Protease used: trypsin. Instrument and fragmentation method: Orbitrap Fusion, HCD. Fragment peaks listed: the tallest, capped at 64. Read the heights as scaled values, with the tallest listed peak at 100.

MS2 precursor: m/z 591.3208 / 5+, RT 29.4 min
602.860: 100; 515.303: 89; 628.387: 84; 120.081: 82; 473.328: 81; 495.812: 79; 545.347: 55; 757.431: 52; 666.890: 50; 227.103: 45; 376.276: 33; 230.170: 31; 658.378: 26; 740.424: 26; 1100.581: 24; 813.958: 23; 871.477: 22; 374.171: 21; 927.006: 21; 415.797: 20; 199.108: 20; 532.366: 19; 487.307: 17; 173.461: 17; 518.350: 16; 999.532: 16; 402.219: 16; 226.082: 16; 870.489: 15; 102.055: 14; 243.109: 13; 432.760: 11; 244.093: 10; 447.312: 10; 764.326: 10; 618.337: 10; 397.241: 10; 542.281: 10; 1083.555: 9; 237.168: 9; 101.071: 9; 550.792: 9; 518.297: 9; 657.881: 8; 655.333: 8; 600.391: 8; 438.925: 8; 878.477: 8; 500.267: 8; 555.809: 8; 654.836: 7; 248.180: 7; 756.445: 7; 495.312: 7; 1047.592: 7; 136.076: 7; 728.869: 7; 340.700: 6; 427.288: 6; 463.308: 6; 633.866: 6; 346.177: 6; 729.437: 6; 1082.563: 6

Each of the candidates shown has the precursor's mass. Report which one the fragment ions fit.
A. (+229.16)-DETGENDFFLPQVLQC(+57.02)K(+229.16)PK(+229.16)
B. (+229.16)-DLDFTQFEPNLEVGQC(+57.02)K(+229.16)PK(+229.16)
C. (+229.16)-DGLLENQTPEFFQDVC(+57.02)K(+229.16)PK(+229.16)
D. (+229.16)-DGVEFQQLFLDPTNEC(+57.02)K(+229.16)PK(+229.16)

Candidate C. Matched b and y ions per candidate: 5 for A, 5 for B, 20 for C and 6 for D.

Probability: 99%
Assignments:
  101.071 imm Q
  102.055 imm E
  120.081 imm F
  199.108 int TP
  226.082 int EN-H2O
  227.103 int PE
  230.170 intact tag
  237.168 y2^2+
  243.109 int NQ
  244.093 int EN
  374.171 int PEF
  376.276 y1
  402.219 b2
  415.797 y3^2+
  473.328 y2
  487.307 a3
  495.812 y4^2+
  515.303 b3
  518.297 int C(+57.02)K(+229.16)
  545.347 y5^2+
  600.391 a4
  602.860 y6^2+
  618.337 y11^3+
  628.387 b4
  657.881 y7-H2O^2+
  658.378 y7-NH3^2+
  666.890 y7^2+
  729.437 a5
  740.424 y8^2+
  757.431 b5
  764.326 int PEFFQD
  813.958 y9^2+
  871.477 b6
  878.477 y10^2+
  927.006 y11^2+
  999.532 b7
  1082.563 b8-H2O
  1083.555 b8-NH3
  1100.581 b8